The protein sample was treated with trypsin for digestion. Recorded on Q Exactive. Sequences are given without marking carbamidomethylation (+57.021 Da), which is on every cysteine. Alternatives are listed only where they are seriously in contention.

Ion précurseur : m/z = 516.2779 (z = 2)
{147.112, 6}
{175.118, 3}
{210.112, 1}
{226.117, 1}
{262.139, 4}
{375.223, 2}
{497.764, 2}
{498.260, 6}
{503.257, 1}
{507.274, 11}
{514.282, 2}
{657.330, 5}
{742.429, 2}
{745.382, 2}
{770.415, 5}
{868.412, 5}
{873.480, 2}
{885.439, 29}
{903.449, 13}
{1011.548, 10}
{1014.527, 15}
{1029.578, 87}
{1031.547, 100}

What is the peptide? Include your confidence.
KNREELDK
Assignment confidence: confident, 99%
Next best: none

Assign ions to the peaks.
147.112: y1 | 226.117: b2-NH3 | 262.139: y2 | 375.223: y3 | 507.274: prec-H2O++ | 657.330: b5 | 770.415: b6 | 868.412: b7-NH3 | 885.439: b7 | 903.449: y7 | 1031.547: prec

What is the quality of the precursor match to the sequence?
The calculated m/z equals 516.2776; accordingly, the error equals +0.5 ppm.